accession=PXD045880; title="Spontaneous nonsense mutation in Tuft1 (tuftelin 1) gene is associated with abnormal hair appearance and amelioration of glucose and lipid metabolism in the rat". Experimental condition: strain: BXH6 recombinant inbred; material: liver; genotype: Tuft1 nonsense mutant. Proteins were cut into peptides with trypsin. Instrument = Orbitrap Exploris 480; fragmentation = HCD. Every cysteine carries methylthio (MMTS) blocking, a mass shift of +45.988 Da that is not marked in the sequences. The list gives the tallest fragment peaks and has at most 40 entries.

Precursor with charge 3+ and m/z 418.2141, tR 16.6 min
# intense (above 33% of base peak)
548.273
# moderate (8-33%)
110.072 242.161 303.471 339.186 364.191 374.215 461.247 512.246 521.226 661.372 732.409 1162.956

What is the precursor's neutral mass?
1251.620 Da, calculated as (m/z − 1.00728) × 3.

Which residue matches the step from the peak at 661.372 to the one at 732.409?
The gap amounts to 71.037; the matching residue is alanine (A) at residue mass 71.037.

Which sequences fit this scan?
M(ox)VHHALSSAQR
Confidence: high
Runners-up: none

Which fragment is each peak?
374.215 y3 +AQR; 461.247 y4 +S; 548.273 y5 +S; 661.372 y6 +L; 732.409 y7 +A; 521.226 b4; 110.072 immonium H

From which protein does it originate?
Atlastin GTPase 2 (Atl2, A0A0G2JZY7), residues 557 to 567.

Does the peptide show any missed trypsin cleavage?
It has none.

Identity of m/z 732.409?
The ion y7 gives the peak at m/z 732.409; it corresponds to the last 7 residues (ALSSAQR), charge 1+.

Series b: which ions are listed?
b4.